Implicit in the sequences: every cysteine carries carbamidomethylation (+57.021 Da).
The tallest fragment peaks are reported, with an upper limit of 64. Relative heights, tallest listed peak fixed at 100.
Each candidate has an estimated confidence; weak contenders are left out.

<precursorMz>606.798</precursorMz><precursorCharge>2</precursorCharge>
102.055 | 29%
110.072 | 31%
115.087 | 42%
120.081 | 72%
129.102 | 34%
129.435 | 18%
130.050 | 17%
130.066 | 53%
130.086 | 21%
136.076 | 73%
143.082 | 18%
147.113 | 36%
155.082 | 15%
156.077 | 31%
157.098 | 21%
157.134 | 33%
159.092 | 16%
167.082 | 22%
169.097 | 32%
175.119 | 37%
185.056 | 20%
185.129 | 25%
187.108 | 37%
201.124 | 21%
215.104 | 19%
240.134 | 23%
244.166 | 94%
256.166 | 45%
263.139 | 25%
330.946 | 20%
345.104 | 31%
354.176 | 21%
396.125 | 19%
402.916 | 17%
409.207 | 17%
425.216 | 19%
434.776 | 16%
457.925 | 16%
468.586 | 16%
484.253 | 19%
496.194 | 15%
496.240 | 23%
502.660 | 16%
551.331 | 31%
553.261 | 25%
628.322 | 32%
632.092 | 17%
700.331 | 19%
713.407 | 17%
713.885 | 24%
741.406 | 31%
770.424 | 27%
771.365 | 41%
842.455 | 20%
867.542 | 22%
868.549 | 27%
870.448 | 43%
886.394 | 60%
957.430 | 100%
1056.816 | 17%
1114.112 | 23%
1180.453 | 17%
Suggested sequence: AAIADAFGSFDK (confident)
Formula: C55H81N13O18 | Bonds covered: 9 of 11 | Protein's organism: Mycobacterium tuberculosis | Observed mass: 1211.581 Da | Peptide ends: one end was not made by the enzyme | Stretches of unproven order: F10-D11
Peak identities: {"115.087": "a2", "120.081": "imm F", "129.102": "y1-H2O", "130.086": "y1-NH3", "143.082": "b2", "147.113": "y1", "256.166": "b3", "409.207": "y3", "496.240": "y4", "553.261": "y5", "700.331": "y6", "771.365": "y7", "886.394": "y8", "957.430": "y9"}

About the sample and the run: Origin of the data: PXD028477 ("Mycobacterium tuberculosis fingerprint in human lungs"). Species listed for the study: Homo sapiens and Mycobacterium tuberculosis H37Rv. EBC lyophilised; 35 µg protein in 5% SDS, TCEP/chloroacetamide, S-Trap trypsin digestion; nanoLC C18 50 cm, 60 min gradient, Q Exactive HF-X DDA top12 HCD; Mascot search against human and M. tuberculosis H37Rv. The sample: material: exhaled breath condensate; extract: total protein, trypsin digest. enzyme=trypsin. The experiment used Q Exactive HF-X as its mass spectrometer.